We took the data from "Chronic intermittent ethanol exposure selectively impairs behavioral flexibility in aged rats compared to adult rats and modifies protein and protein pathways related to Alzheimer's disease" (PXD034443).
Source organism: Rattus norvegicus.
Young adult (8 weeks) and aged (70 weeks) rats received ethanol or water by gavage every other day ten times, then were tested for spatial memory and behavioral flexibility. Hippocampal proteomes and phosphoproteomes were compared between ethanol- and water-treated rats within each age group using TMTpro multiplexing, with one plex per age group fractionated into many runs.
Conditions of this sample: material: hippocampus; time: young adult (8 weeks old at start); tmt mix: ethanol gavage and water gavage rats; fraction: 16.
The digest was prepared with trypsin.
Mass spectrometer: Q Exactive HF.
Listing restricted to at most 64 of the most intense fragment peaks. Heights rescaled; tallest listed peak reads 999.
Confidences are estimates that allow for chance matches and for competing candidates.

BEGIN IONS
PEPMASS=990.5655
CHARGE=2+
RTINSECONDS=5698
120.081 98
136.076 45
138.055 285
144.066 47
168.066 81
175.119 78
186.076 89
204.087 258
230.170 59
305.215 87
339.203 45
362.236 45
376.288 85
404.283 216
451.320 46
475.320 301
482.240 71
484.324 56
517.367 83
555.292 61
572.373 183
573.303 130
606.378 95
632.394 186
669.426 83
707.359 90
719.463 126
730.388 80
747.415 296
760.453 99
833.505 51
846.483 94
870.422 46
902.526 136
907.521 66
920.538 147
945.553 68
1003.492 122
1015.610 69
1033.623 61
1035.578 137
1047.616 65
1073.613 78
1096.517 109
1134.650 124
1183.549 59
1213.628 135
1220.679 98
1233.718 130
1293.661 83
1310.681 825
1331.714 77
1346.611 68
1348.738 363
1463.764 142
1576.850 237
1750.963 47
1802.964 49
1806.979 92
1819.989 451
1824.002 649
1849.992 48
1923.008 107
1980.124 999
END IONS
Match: [+304.2071]-VLDQFQVVPLQFSR (confidence 0.99)
Precursor error: -0.0 ppm | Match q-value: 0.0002 | From protein: Sortilin-related VPS10 domain containing receptor 2 (Sorcs2, D3ZW09) | Species: Rattus norvegicus | Observed mass: 1979.116 Da
Fragment matches:
m/z 175.119: y1
m/z 747.415: y6
m/z 846.483: y7
m/z 945.553: y8
m/z 1073.613: y9
m/z 1220.679: y10
m/z 1348.738: y11
m/z 1463.764: y12
m/z 1576.850: y13
m/z 404.283: b1
m/z 517.367: b2
m/z 632.394: b3
m/z 760.453: b4
m/z 907.521: b5
m/z 1035.578: b6
m/z 1134.650: b7
m/z 1233.718: b8
m/z 730.388: y6-NH3
m/z 1331.714: y11-NH3
m/z 376.288: a1
m/z 1980.124: parent
m/z 339.203: internal PLQ
m/z 573.303: internal PLQFS
m/z 120.081: imm. F
m/z 305.215: tag ion